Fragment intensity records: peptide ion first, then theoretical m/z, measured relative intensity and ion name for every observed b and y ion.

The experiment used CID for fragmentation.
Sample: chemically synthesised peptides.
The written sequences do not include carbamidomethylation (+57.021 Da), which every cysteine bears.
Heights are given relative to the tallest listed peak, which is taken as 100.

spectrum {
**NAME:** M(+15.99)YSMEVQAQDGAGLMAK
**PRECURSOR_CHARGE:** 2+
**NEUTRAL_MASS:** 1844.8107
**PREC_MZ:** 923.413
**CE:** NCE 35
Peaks
311.106:11% [b2+]
349.190:14% [y3+]
398.138:9% [b3+]
462.274:6% [y4+]
519.296:22% [y5+]
529.179:2% [b4+]
590.333:10% [y6+]
594.806:7% [y12++]
647.354:31% [y7+]
658.221:14% [b5+]
659.327:3% [y13++]
757.290:30% [b6+]
762.381:41% [y8+]
768.363:5% [y15++]
849.895:6% [y16++]
885.348:35% [b7+]
890.440:67% [y9+]
956.385:24% [b8+]
961.477:84% [y10+]
1084.444:21% [b9+]
1089.536:100% [y11+]
1188.604:60% [y12+]
1199.471:22% [b10+]
1256.492:1% [b11+]
1317.647:35% [y13+]
1327.529:20% [b12+]
1384.551:4% [b13+]
1448.687:24% [y14+]
1497.635:22% [b14+]
1535.719:25% [y15+]
1628.675:15% [b15+]
1699.712:13% [b16+]
}

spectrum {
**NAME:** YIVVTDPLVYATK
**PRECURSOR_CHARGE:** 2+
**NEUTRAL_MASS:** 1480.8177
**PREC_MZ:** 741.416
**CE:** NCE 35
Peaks
248.160:1% [y2+]
277.155:29% [b2+]
319.198:3% [y3+]
376.223:30% [b3+]
475.292:17% [b4+]
482.261:17% [y4+]
576.339:13% [b5+]
581.329:2% [y5+]
603.342:16% [y11++]
659.884:1% [y12++]
691.366:20% [b6+]
791.466:38% [y7+]
901.503:2% [b8+]
906.493:45% [y8+]
1000.571:12% [b9+]
1007.541:100% [y9+]
1106.609:64% [y10+]
1163.635:4% [b10+]
1205.678:78% [y11+]
1234.672:2% [b11+]
1335.719:2% [b12+]
}

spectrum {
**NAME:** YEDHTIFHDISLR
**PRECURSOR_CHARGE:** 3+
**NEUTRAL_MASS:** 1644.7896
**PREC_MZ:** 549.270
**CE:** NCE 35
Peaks
175.119:3% [y1+]
244.663:1% [y4++]
288.203:3% [y2+]
293.113:16% [b2+]
370.706:45% [y6++]
375.235:24% [y3+]
408.140:11% [b3+]
444.240:24% [y7++]
488.319:60% [y4+]
500.782:13% [y8++]
522.233:44% [b8++]
579.746:49% [b9++]
603.346:91% [y5+]
619.836:37% [y10++]
636.288:11% [b10++]
646.247:6% [b5+]
677.349:100% [y11++]
679.804:3% [b11++]
736.346:2% [b12++]
740.405:18% [y6+]
741.870:28% [y12++]
759.331:9% [b6+]
887.473:14% [y7+]
906.399:23% [b7+]
1000.557:6% [y8+]
1101.605:5% [y9+]
}

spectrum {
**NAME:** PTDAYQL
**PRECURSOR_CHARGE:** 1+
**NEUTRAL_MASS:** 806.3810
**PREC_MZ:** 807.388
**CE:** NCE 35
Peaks
260.160:3% [y2+]
314.135:30% [b3+]
385.172:29% [b4+]
423.224:6% [y3+]
494.261:2% [y4+]
548.235:71% [b5+]
609.288:6% [y5+]
676.294:100% [b6+]
710.336:2% [y6+]
}

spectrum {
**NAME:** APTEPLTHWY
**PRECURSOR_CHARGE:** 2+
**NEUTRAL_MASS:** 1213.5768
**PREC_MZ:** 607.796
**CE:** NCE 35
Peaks
182.081:8% [y1+]
270.145:5% [b3+]
368.160:13% [y2+]
399.187:35% [b4+]
408.706:16% [y6++]
424.219:8% [b8++]
473.227:3% [y7++]
505.219:15% [y3+]
517.259:45% [b9++]
523.751:6% [y8++]
572.277:35% [y9++]
710.372:5% [b7+]
719.351:3% [y5+]
816.404:100% [y6+]
847.431:26% [b8+]
945.446:10% [y7+]
1033.510:5% [b9+]
1046.494:18% [y8+]
}

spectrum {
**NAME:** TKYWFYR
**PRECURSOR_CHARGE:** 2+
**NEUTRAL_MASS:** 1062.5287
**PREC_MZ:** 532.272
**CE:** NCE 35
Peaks
175.119:4% [y1+]
230.150:22% [b2+]
338.182:4% [y2+]
393.213:17% [b3+]
417.700:2% [y5++]
445.216:1% [b6++]
481.748:12% [y6++]
485.251:12% [y3+]
579.293:6% [b4+]
671.330:42% [y4+]
726.361:2% [b5+]
834.393:100% [y5+]
889.424:2% [b6+]
}

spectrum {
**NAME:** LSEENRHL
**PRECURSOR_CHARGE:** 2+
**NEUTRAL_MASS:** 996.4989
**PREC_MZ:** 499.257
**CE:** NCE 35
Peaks
201.123:5% [b2+]
334.677:2% [y5++]
399.199:16% [y6++]
425.262:7% [y3+]
433.709:41% [b7++]
442.715:100% [y7++]
459.209:4% [b4+]
539.305:12% [y4+]
668.347:13% [y5+]
729.353:9% [b6+]
797.390:11% [y6+]
866.411:6% [b7+]
884.422:5% [y7+]
}

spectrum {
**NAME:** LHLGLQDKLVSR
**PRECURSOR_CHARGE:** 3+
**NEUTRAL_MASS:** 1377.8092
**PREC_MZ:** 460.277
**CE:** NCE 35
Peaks
175.119:1% [y1+]
251.150:20% [b2+]
262.151:1% [y2+]
301.703:2% [y5++]
361.219:5% [y3+]
364.234:8% [b3+]
423.246:40% [y7++]
474.303:7% [y4+]
479.788:1% [y8++]
508.298:26% [y9++]
509.806:1% [b9++]
534.340:1% [b5+]
564.840:100% [y10++]
602.398:1% [y5+]
633.370:5% [y11++]
662.398:1% [b6+]
717.425:1% [y6+]
777.425:2% [b7+]
}

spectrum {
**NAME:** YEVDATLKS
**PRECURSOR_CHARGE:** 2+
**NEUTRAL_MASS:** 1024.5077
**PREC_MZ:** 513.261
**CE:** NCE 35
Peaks
234.145:4% [y2+]
293.113:55% [b2+]
347.229:3% [y3+]
392.182:9% [b3+]
448.277:11% [y4+]
460.740:23% [b8++]
519.314:3% [y5+]
578.246:4% [b5+]
634.341:29% [y6+]
679.293:3% [b6+]
733.409:100% [y7+]
792.377:24% [b7+]
862.452:6% [y8+]
920.472:6% [b8+]
}

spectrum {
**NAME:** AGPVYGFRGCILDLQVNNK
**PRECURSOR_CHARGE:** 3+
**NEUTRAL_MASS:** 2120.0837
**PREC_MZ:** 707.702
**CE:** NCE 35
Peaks
226.119:1% [b3+]
261.156:1% [y2+]
325.187:8% [b4+]
358.208:1% [y6++]
375.199:5% [y3+]
472.264:3% [y8++]
474.267:9% [y4+]
488.250:18% [b5+]
528.806:1% [y9++]
533.250:4% [b10++]
545.272:5% [b6+]
589.792:18% [b11++]
602.326:11% [y5+]
637.332:1% [y11++]
646.334:19% [b12++]
692.340:3% [b7+]
715.410:9% [y6+]
760.390:12% [b14++]
788.917:7% [y13++]
817.428:89% [y14++]
824.419:16% [b15++]
830.437:18% [y7+]
848.441:3% [b8+]
873.953:16% [b16++]
898.959:100% [y15++]
930.975:5% [b17++]
943.521:14% [y8+]
948.493:11% [y16++]
987.996:7% [b18++]
997.020:5% [y17++]
1056.605:3% [y9+]
1065.493:1% [b10+]
1178.578:3% [b11+]
}

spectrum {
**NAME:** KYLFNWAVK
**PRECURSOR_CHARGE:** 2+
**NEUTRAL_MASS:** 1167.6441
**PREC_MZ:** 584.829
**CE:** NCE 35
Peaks
246.181:11% [y2+]
276.663:2% [b4++]
292.166:8% [b2+]
317.218:6% [y3+]
405.250:7% [b3+]
426.724:2% [b6++]
439.250:5% [y7++]
462.242:3% [b7++]
503.298:8% [y4+]
511.777:4% [b8++]
520.782:7% [y8++]
552.318:10% [b4+]
617.341:14% [y5+]
666.361:2% [b5+]
764.409:42% [y6+]
852.440:7% [b6+]
877.493:81% [y7+]
923.477:20% [b7+]
1022.546:30% [b8+]
1040.556:100% [y8+]
}

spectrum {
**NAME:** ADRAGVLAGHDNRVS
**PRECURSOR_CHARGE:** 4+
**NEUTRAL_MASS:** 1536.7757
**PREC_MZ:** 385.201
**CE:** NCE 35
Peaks
236.119:1% [b5++]
285.653:10% [b6++]
323.502:60% [y9+++]
342.195:10% [b7++]
343.172:2% [b3+]
356.525:6% [y10+++]
364.178:3% [y6++]
375.532:2% [y11+++]
392.688:11% [y7++]
414.210:1% [b4+]
428.207:82% [y8++]
451.244:7% [y13+++]
471.231:5% [b5+]
475.262:2% [y4+]
484.749:100% [y9++]
489.587:17% [y14+++]
534.283:3% [y10++]
562.794:1% [y11++]
570.299:21% [b6+]
590.289:1% [y5+]
}

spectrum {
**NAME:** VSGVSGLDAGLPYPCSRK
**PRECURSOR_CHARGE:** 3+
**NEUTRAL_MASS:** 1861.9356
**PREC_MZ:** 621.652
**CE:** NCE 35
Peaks
187.108:3% [b2+]
244.129:4% [b3+]
343.198:8% [b4+]
430.230:2% [b5+]
454.226:3% [y7++]
539.279:1% [y9++]
574.798:7% [y10++]
600.335:3% [b7+]
632.311:5% [y11++]
647.329:2% [y5+]
688.853:5% [y12++]
715.362:2% [b8+]
717.364:13% [y13++]
760.880:95% [y14++]
810.393:7% [y6+]
838.925:100% [y16++]
882.441:40% [y17++]
907.445:2% [y7+]
}

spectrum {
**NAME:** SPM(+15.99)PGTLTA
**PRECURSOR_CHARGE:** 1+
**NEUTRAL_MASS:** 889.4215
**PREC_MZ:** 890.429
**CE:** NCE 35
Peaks
486.202:3% [b5+]
559.309:100% [y6+]
587.249:8% [b6+]
700.333:41% [b7+]
706.344:29% [y7+]
801.381:31% [b8+]
803.397:2% [y8+]
}